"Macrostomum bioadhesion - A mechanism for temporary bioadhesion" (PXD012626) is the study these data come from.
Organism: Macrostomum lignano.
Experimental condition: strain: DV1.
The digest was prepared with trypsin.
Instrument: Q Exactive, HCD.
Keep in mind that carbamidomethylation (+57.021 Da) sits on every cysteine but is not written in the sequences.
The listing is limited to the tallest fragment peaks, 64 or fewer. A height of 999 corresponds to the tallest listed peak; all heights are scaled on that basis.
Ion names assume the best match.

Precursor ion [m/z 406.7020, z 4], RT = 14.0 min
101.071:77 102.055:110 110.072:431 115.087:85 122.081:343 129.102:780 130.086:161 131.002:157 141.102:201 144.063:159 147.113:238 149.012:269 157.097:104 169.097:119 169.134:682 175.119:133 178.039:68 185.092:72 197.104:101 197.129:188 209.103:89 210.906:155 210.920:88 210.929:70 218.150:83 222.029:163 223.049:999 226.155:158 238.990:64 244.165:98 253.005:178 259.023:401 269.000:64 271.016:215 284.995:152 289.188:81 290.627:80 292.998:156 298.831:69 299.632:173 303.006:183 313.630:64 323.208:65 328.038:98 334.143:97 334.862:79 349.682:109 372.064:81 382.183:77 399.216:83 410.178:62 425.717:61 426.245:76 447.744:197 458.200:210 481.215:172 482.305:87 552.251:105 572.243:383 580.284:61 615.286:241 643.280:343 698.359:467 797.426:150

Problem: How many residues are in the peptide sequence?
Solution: Number of residues: 16.

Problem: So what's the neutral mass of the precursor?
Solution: A neutral mass of 1622.779 Da follows from (m/z − 1.00728) × 4.

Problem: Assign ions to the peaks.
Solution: 101.071 -> imm. Q; 102.055 -> imm. E; 110.072 -> imm. H; 129.102 -> y1-H2O; 130.086 -> y1-NH3; 147.113 -> y1; 197.104 -> b2-NH3; 218.150 -> y2; 289.188 -> y3; 298.831 -> y9+++; 313.630 -> b6-NH3++; 349.682 -> y7++; 399.216 -> y8++; 410.178 -> int. GSQH; 426.245 -> y4; 447.744 -> y9++; 458.200 -> b4; 572.243 -> b5; 615.286 -> a6; 643.280 -> b6; 698.359 -> y7; 797.426 -> y8

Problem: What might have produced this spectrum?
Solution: GREDNASPVGSQHAAK
Chance of being right: 99%
Also possible: none found